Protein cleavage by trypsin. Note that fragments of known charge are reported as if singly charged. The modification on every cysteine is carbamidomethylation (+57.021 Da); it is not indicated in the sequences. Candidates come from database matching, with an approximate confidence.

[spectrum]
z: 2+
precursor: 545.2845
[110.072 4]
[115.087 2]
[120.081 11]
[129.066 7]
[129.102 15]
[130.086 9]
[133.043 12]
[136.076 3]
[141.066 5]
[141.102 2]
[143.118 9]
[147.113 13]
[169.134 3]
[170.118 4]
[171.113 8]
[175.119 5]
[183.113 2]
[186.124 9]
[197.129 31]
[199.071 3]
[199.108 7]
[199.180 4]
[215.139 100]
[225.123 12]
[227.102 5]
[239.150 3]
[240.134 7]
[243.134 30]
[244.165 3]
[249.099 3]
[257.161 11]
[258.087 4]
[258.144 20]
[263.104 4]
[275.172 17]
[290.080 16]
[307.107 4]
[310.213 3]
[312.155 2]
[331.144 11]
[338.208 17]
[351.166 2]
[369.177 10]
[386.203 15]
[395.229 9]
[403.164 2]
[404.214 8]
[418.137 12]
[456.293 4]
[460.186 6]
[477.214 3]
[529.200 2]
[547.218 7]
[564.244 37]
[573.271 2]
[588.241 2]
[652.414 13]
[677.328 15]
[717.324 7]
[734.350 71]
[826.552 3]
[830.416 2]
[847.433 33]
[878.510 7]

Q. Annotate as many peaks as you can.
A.
  147.113 y1 +K
  275.172 y2 +Q
  404.214 y3 +E
  564.244 y4 +C
  677.328 y5 +L
  734.350 y6 +G
  847.433 y7 +L
  243.134 b2 +EL
  129.102 y1-H2O
  130.086 y1-NH3
  257.161 y2-H2O
  258.144 y2-NH3
  386.203 y3-H2O
  547.218 y4-NH3
  717.324 y6-NH3
  225.123 b2-H2O
  338.208 b3-H2O
  395.229 b4-H2O
  215.139 a2
  143.118 int. LG-CO
  171.113 int. LG
  290.080 int. CE
  331.144 int. GLC
  403.164 int. LCE
  418.137 int. CEQ
  460.186 int. GLCE
  133.043 C(cam) immonium

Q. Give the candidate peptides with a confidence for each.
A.
1. ELLGLCEQK	secure, 99%

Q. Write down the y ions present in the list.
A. y1, y2, y3, y4, y5, y6 and y7.